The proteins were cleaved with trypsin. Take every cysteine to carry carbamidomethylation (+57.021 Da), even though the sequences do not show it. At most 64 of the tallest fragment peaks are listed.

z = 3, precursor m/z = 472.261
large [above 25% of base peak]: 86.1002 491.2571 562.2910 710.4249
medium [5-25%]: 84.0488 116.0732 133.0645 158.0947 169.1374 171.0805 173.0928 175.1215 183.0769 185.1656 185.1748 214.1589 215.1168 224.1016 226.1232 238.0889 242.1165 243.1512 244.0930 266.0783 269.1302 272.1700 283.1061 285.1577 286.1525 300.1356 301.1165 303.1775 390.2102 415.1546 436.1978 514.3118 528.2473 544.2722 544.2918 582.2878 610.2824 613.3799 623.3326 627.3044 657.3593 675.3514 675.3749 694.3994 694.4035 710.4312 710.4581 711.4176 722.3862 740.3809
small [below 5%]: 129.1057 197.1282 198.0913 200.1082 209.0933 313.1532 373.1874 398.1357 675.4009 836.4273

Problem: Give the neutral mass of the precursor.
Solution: By the relation M = (m/z − 1.00728) × 3, M is 1413.761 Da.

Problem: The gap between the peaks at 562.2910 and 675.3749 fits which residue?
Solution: The separation is 113.0839, consistent with leucine or isoleucine (L/I) at residue mass 113.0841.

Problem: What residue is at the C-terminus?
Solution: Arginine, i.e. R.

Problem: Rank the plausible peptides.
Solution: VLDQGNIIATSAGR (near certain)

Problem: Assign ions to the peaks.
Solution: 175.1215 = y1 | 303.1775 = y3 | 390.2102 = y4 | 491.2571 = y5 | 562.2910 = y6 | 675.3749 = y7 | 544.2918 = y11^2+ | 627.3044 = b6 | 740.3809 = b7 | 158.0947 = y1-NH3 | 215.1168 = y2-NH3 | 286.1525 = y3-NH3 | 373.1874 = y4-NH3 | 544.2722 = y6-H2O | 657.3593 = y7-H2O | 610.2824 = b6-NH3 | 722.3862 = b7-H2O | 185.1656 = a2 | 173.0928 = int. AT | 244.0930 = int. DQ | 415.1546 = int. DQGN

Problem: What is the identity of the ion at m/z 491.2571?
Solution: The peak at m/z 491.2571 comes from y5, that is, the last 5 residues (TSAGR), charge 1+.

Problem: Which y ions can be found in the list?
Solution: y1, y3, y4, y5, y6, y7 and y11.